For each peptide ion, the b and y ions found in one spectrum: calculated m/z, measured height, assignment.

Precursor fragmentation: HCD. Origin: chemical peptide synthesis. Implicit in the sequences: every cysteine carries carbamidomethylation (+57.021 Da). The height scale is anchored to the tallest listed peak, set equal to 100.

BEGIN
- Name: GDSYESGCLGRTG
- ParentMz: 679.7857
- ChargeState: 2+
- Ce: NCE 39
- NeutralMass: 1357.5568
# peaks
173.056 <17> [b2]
177.087 <5> [y2]
260.088 <21> [b3]
333.188 <6> [y3]
390.210 <36> [y4]
503.294 <20> [y5]
663.324 <15> [y6]
720.346 <47> [y7]
807.378 <100> [y8]
936.420 <66> [y9]
1099.484 <8> [y10]
END

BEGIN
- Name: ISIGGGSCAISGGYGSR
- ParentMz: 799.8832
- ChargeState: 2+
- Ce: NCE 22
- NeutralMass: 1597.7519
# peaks
175.119 <4> [y1]
201.123 <12> [b2]
262.151 <3> [y2]
314.207 <2> [b3]
319.172 <16> [y3]
371.229 <9> [b4]
428.250 <2> [b5]
482.236 <5> [y4]
485.272 <3> [b6]
514.235 <1> [y10++]
539.257 <9> [y5]
572.304 <4> [b7]
586.262 <1> [y12++]
596.279 <28> [y6]
614.772 <6> [y13++]
643.283 <38> [y14++]
683.311 <87> [y7]
699.825 <100> [y15++]
732.334 <3> [b8]
743.341 <28> [y16++]
796.395 <26> [y8]
803.372 <11> [b9]
867.432 <19> [y9]
916.456 <15> [b10]
1003.488 <5> [b11]
1027.463 <19> [y10]
1060.509 <2> [b12]
1114.495 <14> [y11]
1117.531 <2> [b13]
1171.516 <15> [y12]
1228.537 <23> [y13]
1280.594 <5> [b14]
1285.559 <45> [y14]
1337.615 <1> [b15]
1398.643 <4> [y15]
1424.647 <2> [b16]
1485.675 <2> [y16]
END

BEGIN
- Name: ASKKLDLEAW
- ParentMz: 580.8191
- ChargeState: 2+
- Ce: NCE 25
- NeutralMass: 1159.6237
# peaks
159.076 <7> [b2]
205.097 <88> [y1]
276.134 <72> [y2]
287.171 <2> [b3]
378.734 <2> [b7++]
405.177 <5> [y3]
415.266 <5> [b4]
443.256 <18> [b8++]
478.774 <100> [b9++]
501.785 <10> [y8++]
518.261 <5> [y4]
528.350 <12> [b5]
545.301 <10> [y9++]
633.288 <2> [y5]
643.377 <13> [b6]
746.372 <2> [y6]
756.461 <14> [b7]
874.467 <8> [y7]
885.504 <57> [b8]
956.541 <70> [b9]
1002.562 <4> [y8]
1089.594 <1> [y9]
END

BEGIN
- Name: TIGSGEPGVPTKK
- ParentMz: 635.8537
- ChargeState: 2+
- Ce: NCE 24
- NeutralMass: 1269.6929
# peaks
147.113 <5> [y1]
215.139 <35> [b2]
272.160 <5> [b3]
275.208 <1> [y2]
359.193 <4> [b4]
363.729 <2> [y7++]
376.255 <2> [y3]
473.308 <47> [y4]
500.277 <4> [y10++]
528.788 <70> [y11++]
545.257 <13> [b6]
585.330 <10> [y12++]
629.398 <1> [y6]
726.451 <69> [y7]
798.399 <18> [b9]
855.493 <3> [y8]
912.515 <16> [y9]
999.547 <10> [y10]
1056.568 <100> [y11]
1124.595 <1> [b12]
END

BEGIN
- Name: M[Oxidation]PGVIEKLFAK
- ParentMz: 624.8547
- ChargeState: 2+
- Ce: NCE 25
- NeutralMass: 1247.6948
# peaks
147.113 <30> [y1]
218.150 <34> [y2]
245.095 <49> [b2]
302.117 <15> [b3]
365.218 <26> [y3]
401.185 <65> [b4]
424.766 <4> [y7++]
442.749 <1> [b8++]
474.300 <2> [y8++]
478.302 <14> [y4]
502.811 <100> [y9++]
514.269 <22> [b5]
516.283 <5> [b9++]
551.337 <43> [y10++]
551.802 <11> [b10++]
606.397 <22> [y5]
643.312 <14> [b6]
735.440 <37> [y6]
771.407 <7> [b7]
848.524 <92> [y7]
884.491 <11> [b8]
947.592 <23> [y8]
1004.614 <41> [y9]
1031.559 <18> [b9]
1101.667 <19> [y10]
1102.597 <11> [b10]
END

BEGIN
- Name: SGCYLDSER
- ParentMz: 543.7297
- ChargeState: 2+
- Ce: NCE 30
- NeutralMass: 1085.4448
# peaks
145.061 <12> [b2]
175.119 <8> [y1]
304.162 <4> [y2]
305.091 <70> [b3]
310.156 <1> [y5++]
391.194 <32> [y3]
391.688 <2> [y6++]
468.155 <11> [b4]
471.703 <54> [y7++]
500.214 <4> [y8++]
506.221 <78> [y4]
581.239 <5> [b5]
619.305 <100> [y5]
696.266 <1> [b6]
782.368 <99> [y6]
942.399 <12> [y7]
999.420 <3> [y8]
END

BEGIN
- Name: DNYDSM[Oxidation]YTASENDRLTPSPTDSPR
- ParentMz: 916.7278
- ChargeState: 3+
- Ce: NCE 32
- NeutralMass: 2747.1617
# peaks
175.119 <8> [y1]
230.077 <89> [b2]
272.172 <6> [y2]
336.669 <3> [y6++]
359.204 <79> [y3]
393.140 <10> [b3]
428.712 <7> [y8++]
474.231 <2> [y4]
508.167 <7> [b4]
575.278 <2> [y5]
595.199 <6> [b5]
613.828 <32> [y11++]
671.341 <5> [y12++]
672.331 <13> [y6]
728.363 <16> [y13++]
742.235 <3> [b6]
759.363 <5> [y7]
792.884 <14> [y14++]
836.400 <49> [y15++]
856.416 <47> [y8]
871.919 <66> [y16++]
922.443 <100> [y17++]
957.464 <9> [y9]
1003.974 <88> [y18++]
1070.548 <5> [y10]
1077.492 <20> [y19++]
1121.008 <33> [y20++]
1178.521 <35> [y21++]
1226.649 <2> [y11]
1260.053 <5> [y22++]
END

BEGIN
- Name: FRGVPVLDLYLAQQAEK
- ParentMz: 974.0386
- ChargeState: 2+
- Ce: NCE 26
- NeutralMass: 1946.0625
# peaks
147.113 <28> [y1]
276.155 <26> [y2]
304.177 <20> [b2]
347.193 <48> [y3]
460.267 <54> [b4]
475.251 <43> [y4]
499.295 <11> [b9++]
580.827 <20> [b10++]
603.310 <33> [y5]
637.369 <15> [b11++]
656.388 <19> [b6]
672.887 <8> [b12++]
674.347 <46> [y6]
736.917 <12> [b13++]
769.472 <25> [b7]
787.431 <36> [y7]
800.946 <16> [b14++]
822.454 <4> [y15++]
836.464 <22> [b15++]
884.499 <100> [b8]
900.986 <24> [b16++]
950.494 <22> [y8]
997.583 <34> [b9]
1063.578 <56> [y9]
1160.646 <54> [b10]
1178.605 <16> [y10]
1273.730 <54> [b11]
1291.689 <15> [y11]
1344.767 <57> [b12]
1472.826 <50> [b13]
1487.810 <39> [y13]
1600.885 <28> [b14]
1643.900 <17> [y15]
1671.922 <17> [b15]
1800.964 <24> [b16]
END

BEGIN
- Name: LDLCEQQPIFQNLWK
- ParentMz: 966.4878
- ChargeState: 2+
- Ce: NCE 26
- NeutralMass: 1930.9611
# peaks
147.113 <5> [y1]
229.118 <5> [b2]
333.192 <16> [y2]
342.202 <8> [b3]
446.276 <5> [y3]
502.233 <9> [b4]
523.295 <1> [y8++]
560.319 <14> [y4]
631.276 <11> [b5]
688.378 <13> [y5]
759.334 <15> [b6]
795.890 <3> [y12++]
835.446 <24> [y6]
852.432 <3> [y13++]
887.393 <27> [b7]
948.530 <3> [y7]
984.445 <2> [b8]
1045.583 <100> [y8]
1097.530 <5> [b9]
1173.641 <14> [y9]
1244.598 <2> [b10]
1301.700 <9> [y10]
1372.657 <1> [b11]
1430.743 <7> [y11]
1486.699 <1> [b12]
1590.773 <2> [y12]
1599.784 <1> [b13]
END

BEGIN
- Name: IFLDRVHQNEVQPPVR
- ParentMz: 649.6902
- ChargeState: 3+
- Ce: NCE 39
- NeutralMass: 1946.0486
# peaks
175.119 <72> [y1]
186.124 <11> [y3++]
261.160 <29> [b2]
371.240 <17> [y3]
468.293 <100> [y4]
489.271 <8> [b4]
505.283 <10> [b8++]
562.304 <15> [b9++]
596.352 <39> [y5]
602.315 <8> [y10++]
626.825 <9> [b10++]
645.372 <21> [b5]
695.420 <33> [y6]
729.900 <18> [y12++]
744.440 <10> [b6]
787.413 <17> [y13++]
824.462 <20> [y7]
843.955 <44> [y14++]
881.499 <32> [b7]
917.490 <64> [y15++]
938.505 <37> [y8]
1066.564 <19> [y9]
1203.623 <12> [y10]
1302.691 <10> [y11]
END

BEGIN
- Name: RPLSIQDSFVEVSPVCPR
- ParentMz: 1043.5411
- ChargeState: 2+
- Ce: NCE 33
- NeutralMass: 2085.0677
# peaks
175.119 <9> [y1]
254.161 <24> [b2]
272.172 <9> [y2]
628.324 <20> [y5]
636.833 <7> [b11++]
715.356 <8> [y6]
810.447 <100> [b7]
814.424 <30> [y7]
1189.603 <8> [y10]
1272.658 <23> [b11]
1276.635 <90> [y11]
1371.727 <7> [b12]
1458.759 <10> [b13]
END

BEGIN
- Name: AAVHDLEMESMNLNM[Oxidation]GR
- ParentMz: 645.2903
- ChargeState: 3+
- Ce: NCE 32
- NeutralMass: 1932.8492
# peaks
143.081 <16> [b2]
175.119 <21> [y1]
232.140 <16> [y2]
242.150 <7> [b3]
303.655 <4> [y5++]
304.164 <2> [b6++]
368.685 <5> [b7++]
379.176 <6> [y3]
379.209 <12> [b4]
426.197 <4> [y7++]
434.205 <4> [b8++]
493.219 <79> [y4]
494.236 <38> [b5]
498.726 <8> [b9++]
606.303 <42> [y5]
607.320 <45> [b6]
720.346 <86> [y6]
736.362 <100> [b7]
851.386 <18> [y7]
867.403 <46> [b8]
938.418 <24> [y8]
996.445 <33> [b9]
1067.461 <7> [y9]
1083.478 <27> [b10]
1328.561 <5> [b12]
END

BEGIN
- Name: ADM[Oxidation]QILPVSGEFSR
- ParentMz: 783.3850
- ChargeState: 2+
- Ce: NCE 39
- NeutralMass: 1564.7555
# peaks
175.119 <12> [y1]
187.071 <3> [b2]
262.151 <4> [y2]
334.107 <21> [b3]
409.219 <11> [y3]
462.165 <17> [b4]
538.262 <1> [y4]
575.249 <6> [b5]
595.283 <6> [y5]
682.315 <12> [y6]
781.384 <4> [y7]
878.437 <100> [y8]
991.521 <52> [y9]
1104.605 <14> [y10]
1232.663 <6> [y11]
END